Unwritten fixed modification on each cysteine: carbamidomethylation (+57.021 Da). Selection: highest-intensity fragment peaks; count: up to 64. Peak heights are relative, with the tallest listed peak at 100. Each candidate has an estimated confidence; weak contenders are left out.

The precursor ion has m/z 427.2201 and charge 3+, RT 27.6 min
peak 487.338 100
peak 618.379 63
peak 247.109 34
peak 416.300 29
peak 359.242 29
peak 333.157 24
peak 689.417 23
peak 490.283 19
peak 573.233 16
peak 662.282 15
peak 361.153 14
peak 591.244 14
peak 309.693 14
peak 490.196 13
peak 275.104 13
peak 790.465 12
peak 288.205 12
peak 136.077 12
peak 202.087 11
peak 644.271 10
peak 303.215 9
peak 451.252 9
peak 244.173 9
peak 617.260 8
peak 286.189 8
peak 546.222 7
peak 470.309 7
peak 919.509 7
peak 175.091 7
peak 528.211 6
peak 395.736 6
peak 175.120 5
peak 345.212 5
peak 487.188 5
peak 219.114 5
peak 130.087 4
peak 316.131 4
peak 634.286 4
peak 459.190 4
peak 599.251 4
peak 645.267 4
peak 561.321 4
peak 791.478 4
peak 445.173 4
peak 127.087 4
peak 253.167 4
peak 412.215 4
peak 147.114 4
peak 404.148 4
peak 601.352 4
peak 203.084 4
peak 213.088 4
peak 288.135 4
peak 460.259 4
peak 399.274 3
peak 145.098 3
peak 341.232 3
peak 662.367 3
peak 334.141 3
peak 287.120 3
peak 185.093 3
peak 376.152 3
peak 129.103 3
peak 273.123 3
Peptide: NT[-18.0106]YETAMAIRK (80%); else NTYE[-18.0106]TAMAIRK (5%)
Localization is not certain.
Source protein: Large ribosomal subunit protein uL22 (LOC113503318, A0A7E5WJV7); Protein's organism: Trichoplusia ni
Peak annotations under the best match:
peak 487.338 100 y4
peak 618.379 63 y5
peak 247.109 34 T[-18.0106]Y internal
peak 416.300 29 y3
peak 359.242 29 unassigned
peak 333.157 24 a3
peak 689.417 23 y6
peak 490.283 19 unassigned
peak 573.233 16 b5-H2O
peak 662.282 15 b6
peak 361.153 14 b3
peak 591.244 14 b5
peak 309.693 14 y5^2
peak 490.196 13 b4
peak 275.104 13 unassigned
peak 790.465 12 y7
peak 288.205 12 unassigned
peak 136.077 12 imm(Y)
peak 202.087 11 unassigned
peak 644.271 10 b6-H2O
peak 303.215 9 y2
peak 451.252 9 y8-H2O^2
peak 244.173 9 y4^2
peak 617.260 8 unassigned
peak 286.189 8 y2-NH3
peak 546.222 7 unassigned
peak 470.309 7 y4-NH3
peak 919.509 7 y8
peak 175.091 7 AM-CO internal
peak 528.211 6 unassigned
peak 395.736 6 y7^2
peak 175.120 5 unassigned
peak 345.212 5 y6^2
peak 487.188 5 unassigned
peak 219.114 5 T[-18.0106]Y-CO internal
peak 130.087 4 y1-NH3
peak 316.131 4 unassigned
peak 634.286 4 a6
peak 459.190 4 unassigned
peak 599.251 4 unassigned
peak 645.267 4 unassigned
peak 561.321 4 unassigned
peak 791.478 4 unassigned
peak 445.173 4 unassigned
peak 127.087 4 unassigned
peak 253.167 4 unassigned
peak 412.215 4 unassigned
peak 147.114 4 y1
peak 404.148 4 unassigned
peak 601.352 4 y5-NH3
peak 203.084 4 AM internal
peak 213.088 4 unassigned
peak 288.135 4 unassigned
peak 460.259 4 y8^2
peak 399.274 3 y3-NH3
peak 145.098 3 unassigned
peak 341.232 3 AIR internal
peak 662.367 3 unassigned
peak 334.141 3 unassigned
peak 287.120 3 unassigned
peak 185.093 3 unassigned
peak 376.152 3 T[-18.0106]YE internal
peak 129.103 3 y1-H2O
peak 273.123 3 unassigned

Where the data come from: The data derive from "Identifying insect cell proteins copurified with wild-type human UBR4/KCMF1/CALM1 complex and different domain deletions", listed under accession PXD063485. Origin (species): Trichoplusia ni. Sample details: strain: High Five cells; material: purified recombinant human UBR4/KCMF1/CALM1 complex with copurified insect proteins; extract: HisTrap affinity and size-exclusion purification. The protein sample was treated with trypsin for digestion. Spectra were recorded on Orbitrap Exploris 480 using HCD fragmentation.